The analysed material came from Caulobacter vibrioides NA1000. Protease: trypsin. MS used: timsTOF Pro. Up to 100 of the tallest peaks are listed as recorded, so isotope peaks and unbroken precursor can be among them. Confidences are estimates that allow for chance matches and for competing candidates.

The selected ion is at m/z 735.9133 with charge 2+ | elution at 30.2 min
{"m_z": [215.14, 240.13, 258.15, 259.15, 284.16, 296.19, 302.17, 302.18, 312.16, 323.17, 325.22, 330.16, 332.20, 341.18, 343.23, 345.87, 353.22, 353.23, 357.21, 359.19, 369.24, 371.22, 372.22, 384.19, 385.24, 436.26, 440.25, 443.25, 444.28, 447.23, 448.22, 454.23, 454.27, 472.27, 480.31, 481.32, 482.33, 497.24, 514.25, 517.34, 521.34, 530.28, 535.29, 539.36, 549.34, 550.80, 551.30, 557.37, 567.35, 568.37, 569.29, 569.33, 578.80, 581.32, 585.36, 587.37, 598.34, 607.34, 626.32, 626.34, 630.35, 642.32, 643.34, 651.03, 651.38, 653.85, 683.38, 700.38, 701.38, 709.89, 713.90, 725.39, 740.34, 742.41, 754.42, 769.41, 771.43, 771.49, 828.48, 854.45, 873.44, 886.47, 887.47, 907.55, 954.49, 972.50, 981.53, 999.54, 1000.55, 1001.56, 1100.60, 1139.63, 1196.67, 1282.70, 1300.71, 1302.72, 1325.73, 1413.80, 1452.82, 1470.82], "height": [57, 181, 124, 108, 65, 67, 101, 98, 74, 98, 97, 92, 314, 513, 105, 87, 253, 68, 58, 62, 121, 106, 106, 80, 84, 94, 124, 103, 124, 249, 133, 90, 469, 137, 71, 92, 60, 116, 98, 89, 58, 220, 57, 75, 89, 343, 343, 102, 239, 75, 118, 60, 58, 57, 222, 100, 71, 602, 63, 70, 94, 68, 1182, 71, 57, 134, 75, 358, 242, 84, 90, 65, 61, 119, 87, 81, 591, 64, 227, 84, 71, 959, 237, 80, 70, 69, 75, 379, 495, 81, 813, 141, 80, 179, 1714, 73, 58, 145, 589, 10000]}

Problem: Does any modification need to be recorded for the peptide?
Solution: No, there is none to report.

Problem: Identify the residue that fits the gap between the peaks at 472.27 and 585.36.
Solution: The residue mass of leucine or isoleucine (L/I) is 113.08, which matches the gap of 113.09.

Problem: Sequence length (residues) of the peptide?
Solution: 14 residues.

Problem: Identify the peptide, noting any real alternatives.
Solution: GISLTLDKPVDGQK
Chance of being right: 0.99

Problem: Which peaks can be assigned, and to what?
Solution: 1470.82 parent; 1300.71 y12; 643.34 y6; 886.47 y8; 1100.60 y10; 607.34 y11^2; 771.43 y7; 341.18 internal-DKP; 454.27 b5-H2O; 999.54 y9; 700.38 b7; 550.80 y10^2; 551.30 y10^2 13C; 353.22 b4-H2O; 447.23 y4; 701.38 b7 13C; 567.35 b6-H2O; 887.47 y8 13C; 828.48 b8; 585.36 b6; 240.13 b3-H2O; 1282.70 y12-H2O; 1413.80 y13; 1139.63 b11; 472.27 b5; 653.85 b13-H2O^2; 258.15 b3; 440.25 internal-DKPV; 444.28 a5; 497.24 internal-PVDGQ; 371.22 b4; 343.23 a4; 557.37 a6; 754.42 y7-NH3; 1196.67 b12; 981.53 y9-H2O; 312.16 internal-PVD; 598.34 y11-H2O^2; 626.32 y6-NH3; 215.14 internal-LT

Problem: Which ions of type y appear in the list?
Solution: y4, y6, y7, y8, y9, y10, y11, y12 and y13.

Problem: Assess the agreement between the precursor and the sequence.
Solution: The m/z calculates to 735.9118, so the error is +2.1 ppm.

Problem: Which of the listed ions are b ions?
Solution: b3, b4, b5, b6, b7, b8, b11 and b12.

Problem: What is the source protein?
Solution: Low-affinity zinc transport protein (CCNA_00323, A0A0H3C3B1), residues 272 to 285.